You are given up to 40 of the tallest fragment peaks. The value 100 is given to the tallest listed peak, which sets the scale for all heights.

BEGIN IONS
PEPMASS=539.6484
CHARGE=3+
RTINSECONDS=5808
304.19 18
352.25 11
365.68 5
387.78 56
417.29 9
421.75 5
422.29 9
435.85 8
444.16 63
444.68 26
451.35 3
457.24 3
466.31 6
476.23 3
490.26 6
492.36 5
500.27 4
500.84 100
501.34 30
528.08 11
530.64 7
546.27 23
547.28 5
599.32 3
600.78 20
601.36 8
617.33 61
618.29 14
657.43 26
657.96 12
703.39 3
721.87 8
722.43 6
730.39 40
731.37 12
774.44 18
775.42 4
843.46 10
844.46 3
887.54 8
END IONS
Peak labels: 304.19 -> y2+, 417.29 -> y3+, 546.27 -> y4+, 617.33 -> y5+, 730.39 -> y6+, 365.68 -> y6++, 843.46 -> y7+, 422.29 -> y7++, 476.23 -> b2+, 703.39 -> b4+, 352.25 -> b4++, 774.44 -> b5+, 387.78 -> b5++, 887.54 -> b6+, 444.16 -> b6++, 500.84 -> b7++, 600.78 -> b9++, 657.43 -> b10++, 721.87 -> b11++, 599.32 -> y5-H2O+, 547.28 -> y4+ isotope, 618.29 -> y5+ isotope, 731.37 -> y6+ isotope, 775.42 -> b5+ isotope, 844.46 -> y7+ isotope
Candidate: (tmtpro)-GNLNALLAELER (prob. 99%)
PTMs: a TMTpro tag on the N-terminus; Elemental formula: C64[13C]7H122N18[15N]2O22; Error: +1.0 ppm; Explained intensity: 79%; Cleavages seen: 9 of 11; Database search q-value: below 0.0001; Order taken from the database: G1-N2, L3-N4

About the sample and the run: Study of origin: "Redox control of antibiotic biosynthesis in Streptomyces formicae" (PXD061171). The biological source of the sample is Streptomyces formicae. Conditions of this sample: material: whole-cell biomass; medium: SFM agar; time: 5 days growth. Protease: trypsin. The peptide ions were fragmented by CID; the mass spectrometer was Orbitrap Eclipse. MS2 resolution: low (0.5 m/z tolerance).